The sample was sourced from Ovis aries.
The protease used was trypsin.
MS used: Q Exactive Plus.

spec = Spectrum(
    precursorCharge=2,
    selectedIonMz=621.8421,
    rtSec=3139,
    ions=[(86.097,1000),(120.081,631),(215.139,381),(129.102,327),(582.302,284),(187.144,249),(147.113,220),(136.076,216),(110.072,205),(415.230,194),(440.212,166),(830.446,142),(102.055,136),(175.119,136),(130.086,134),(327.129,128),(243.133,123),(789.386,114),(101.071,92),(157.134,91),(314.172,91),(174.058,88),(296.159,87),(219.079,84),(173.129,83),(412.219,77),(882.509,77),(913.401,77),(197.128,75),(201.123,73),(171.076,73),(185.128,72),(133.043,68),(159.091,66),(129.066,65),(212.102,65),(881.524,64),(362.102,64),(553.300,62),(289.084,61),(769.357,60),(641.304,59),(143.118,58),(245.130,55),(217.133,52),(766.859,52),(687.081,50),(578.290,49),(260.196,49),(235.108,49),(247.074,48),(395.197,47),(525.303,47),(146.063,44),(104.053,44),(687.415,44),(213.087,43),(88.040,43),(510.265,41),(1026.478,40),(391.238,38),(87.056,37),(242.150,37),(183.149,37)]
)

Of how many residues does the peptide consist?
The peptide is 11 residues long.

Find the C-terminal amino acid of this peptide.
Lysine, symbol K.

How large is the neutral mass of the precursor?
1241.670 Da, obtained as 2 × (m/z − 1.00728).

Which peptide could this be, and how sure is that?
EIAVPDNIIMK 98%

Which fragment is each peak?
mz,ion
147.11,y1+ +K
391.24,y3+ +IM
830.45,y7+
243.13,b2+ +EI
314.17,b3+ +A
129.10,y1-H2O+
130.09,y1-NH3+
296.16,b3-H2O+
102.06,a1+
215.14,a2+
327.13,internal PDN
440.21,internal PDNI
553.30,internal PDNII
86.10,L/I immonium
87.06,N immonium
88.04,D immonium
104.05,M immonium

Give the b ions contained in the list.
b2 and b3.